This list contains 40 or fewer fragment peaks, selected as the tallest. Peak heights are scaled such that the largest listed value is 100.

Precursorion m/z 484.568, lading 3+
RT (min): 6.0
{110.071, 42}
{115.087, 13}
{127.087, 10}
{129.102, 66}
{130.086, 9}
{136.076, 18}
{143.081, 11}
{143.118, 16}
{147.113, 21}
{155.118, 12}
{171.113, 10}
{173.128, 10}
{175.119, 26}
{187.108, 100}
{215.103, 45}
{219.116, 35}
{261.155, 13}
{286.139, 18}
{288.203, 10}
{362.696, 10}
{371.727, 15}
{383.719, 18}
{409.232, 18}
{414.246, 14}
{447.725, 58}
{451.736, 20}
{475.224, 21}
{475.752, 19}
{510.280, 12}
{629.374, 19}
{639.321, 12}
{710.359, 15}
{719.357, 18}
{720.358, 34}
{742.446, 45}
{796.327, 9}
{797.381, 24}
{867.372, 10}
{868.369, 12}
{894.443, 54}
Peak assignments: 175.119: y1 | 409.232: y3 | 510.280: y4 | 639.321: y5 | 710.359: y6 | 894.443: y8 | 447.725: y8 2+ | 215.103: b2 | 286.139: b3 | 187.108: a2 | 115.087: internal AA-CO | 143.081: internal AA | 143.118: internal VA-CO | 171.113: internal VA | 110.071: immonium H
Top candidate: DVAAGGSPSAETPHR (very strong)
Mods: none | Molecular formula: C59H94N20O23 | Theoretical neutral mass: 1450.6801 Da | Matched intensity: 48% | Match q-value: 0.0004 | Precursor neutral mass: 1450.682 Da | Specificity: one end was not made by the enzyme

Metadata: organism=Scophthalmus maximus. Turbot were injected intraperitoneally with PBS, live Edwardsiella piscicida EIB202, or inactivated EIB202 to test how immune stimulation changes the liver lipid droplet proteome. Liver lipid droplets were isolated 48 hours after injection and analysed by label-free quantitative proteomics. The sample: material: liver lipid droplets; time: 48 hours post-injection; treatment: PBS injection (control). Protease for the digest: trypsin. Recorded with HCD fragmentation (instrument: Q Exactive HF).